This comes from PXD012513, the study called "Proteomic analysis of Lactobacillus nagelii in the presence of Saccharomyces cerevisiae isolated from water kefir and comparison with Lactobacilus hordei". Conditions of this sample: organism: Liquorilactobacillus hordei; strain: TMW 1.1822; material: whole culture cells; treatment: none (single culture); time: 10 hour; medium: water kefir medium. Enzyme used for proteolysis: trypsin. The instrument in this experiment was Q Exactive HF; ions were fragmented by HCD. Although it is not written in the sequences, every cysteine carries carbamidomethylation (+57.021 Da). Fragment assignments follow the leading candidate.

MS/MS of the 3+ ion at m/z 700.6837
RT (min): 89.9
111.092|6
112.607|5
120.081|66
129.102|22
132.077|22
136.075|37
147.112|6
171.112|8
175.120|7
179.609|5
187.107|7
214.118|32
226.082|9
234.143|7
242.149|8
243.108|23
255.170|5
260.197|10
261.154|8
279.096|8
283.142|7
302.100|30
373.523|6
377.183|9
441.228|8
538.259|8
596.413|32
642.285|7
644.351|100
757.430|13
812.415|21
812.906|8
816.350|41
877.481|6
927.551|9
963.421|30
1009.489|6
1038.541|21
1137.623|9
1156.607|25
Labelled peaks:
immonium F	120.08
y1-H2O	129.10
immonium Y	136.08
y1	147.11
b2	171.11
b3	242.15
y2	261.15
y4	538.26
b6	596.41
y6	816.35
y7	963.42
b10	1038.54
b11	1137.62
Peptide: LGAIKIPDDDVFYDYNNK - 0.99
Chemical formula: C96H142N22O31
Error: +3.9 ppm
Cleavages seen: 9 of 17
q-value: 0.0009
Protein match: D-alanine--D-alanine ligase (ddl, A0A3Q8C9A4)
Position in protein: 241-258
Neutral mass: 2099.029 Da
Further peaks fit a co-eluting peptide: NQDNGLIPSWVR [z=2] - y1 175.12, b2 243.11, b6 642.29, y5 644.35, y6 757.43, y10 1156.61